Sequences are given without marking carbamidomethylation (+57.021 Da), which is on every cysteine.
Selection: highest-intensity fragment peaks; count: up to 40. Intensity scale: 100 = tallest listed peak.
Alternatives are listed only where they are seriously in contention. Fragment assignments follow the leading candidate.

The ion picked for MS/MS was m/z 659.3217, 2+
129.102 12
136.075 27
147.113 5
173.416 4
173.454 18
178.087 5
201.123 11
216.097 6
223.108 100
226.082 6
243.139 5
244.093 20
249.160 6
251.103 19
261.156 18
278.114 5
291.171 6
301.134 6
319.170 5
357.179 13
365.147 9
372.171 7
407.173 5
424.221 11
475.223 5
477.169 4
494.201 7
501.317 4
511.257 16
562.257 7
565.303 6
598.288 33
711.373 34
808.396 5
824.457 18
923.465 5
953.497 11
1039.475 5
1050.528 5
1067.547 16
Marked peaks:
| m/z | ion |
|---|---|
| 147.11 | y1 |
| 261.16 | y2 |
| 424.22 | y3 |
| 511.26 | y4 |
| 598.29 | y5 |
| 711.37 | y6 |
| 824.46 | y7 |
| 953.50 | y8 |
| 1067.55 | y9 |
| 251.10 | b2 |
| 365.15 | b3 |
| 129.10 | y1-H2O |
| 1050.53 | y9-NH3 |
| 477.17 | b4-NH3 |
| 1039.48 | b9-H2O |
| 223.11 | a2 |
| 201.12 | internal-LS |
| 216.10 | internal-NE-CO |
| 226.08 | internal-NE-H2O |
| 244.09 | internal-NE |
| 278.11 | internal-YN |
| 357.18 | internal-NEL |
| 136.08 | immonium Y |
Candidate: SYNELLSSYNK
Probability correct: 99%
Modifications: none; Intensity explained: 80%; Protein: Outer membrane autotransporter barrel domain protein (HMPREF0397_1639, D5REK4); Location: 3162-3172; Organism: Fusobacterium nucleatum; Residues the ladder does not order: S1-Y2

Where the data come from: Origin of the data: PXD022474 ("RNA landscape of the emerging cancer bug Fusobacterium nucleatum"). Sampled organism(s): Fusobacterium nucleatum subsp. nucleatum ATCC 23726. Recorded for this sample: strain: ATCC 23726. Enzyme: trypsin. Fragment spectra were generated by HCD and measured on Orbitrap Fusion.